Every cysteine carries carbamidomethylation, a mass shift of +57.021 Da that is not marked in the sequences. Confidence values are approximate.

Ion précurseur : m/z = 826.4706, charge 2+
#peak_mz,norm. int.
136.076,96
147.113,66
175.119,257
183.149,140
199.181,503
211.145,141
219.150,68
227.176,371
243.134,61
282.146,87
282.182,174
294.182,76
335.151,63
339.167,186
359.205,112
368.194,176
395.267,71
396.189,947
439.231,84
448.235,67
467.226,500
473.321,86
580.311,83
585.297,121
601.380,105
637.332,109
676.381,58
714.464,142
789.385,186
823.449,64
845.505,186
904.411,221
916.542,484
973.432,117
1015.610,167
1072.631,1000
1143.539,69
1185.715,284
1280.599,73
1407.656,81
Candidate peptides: {"[Gln->pyro-Glu]-QAVGGAIGVAMLQGIKR": 0.99}
Formula: C72H126N22O20S
Calculated mass: 1650.9239 Da
Bond coverage: 12 of 16
Precursor neutral mass: 1650.927 Da
Order taken from the database: Q1-V3, G14-K16
Peaks accounted for: {"175.119": "y1", "473.321": "y4", "601.380": "y5", "714.464": "y6", "845.505": "y7", "916.542": "y8", "1015.610": "y9", "1072.631": "y10", "1185.715": "y11", "282.146": "b3", "339.167": "b4", "396.189": "b5", "467.226": "b6", "580.311": "b7", "637.332": "b8", "368.194": "a5", "439.231": "a6"}

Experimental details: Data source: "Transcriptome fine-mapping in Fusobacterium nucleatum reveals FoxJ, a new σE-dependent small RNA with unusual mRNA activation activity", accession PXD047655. organism=Fusobacterium nucleatum subsp. nucleatum ATCC 23726. The sample: strain: ATCC 23726; material: cells; genome: NZ_CP028109.1. Digestion of the proteins employed trypsin. The peptide ions were fragmented by HCD; the mass spectrometer was Orbitrap Fusion.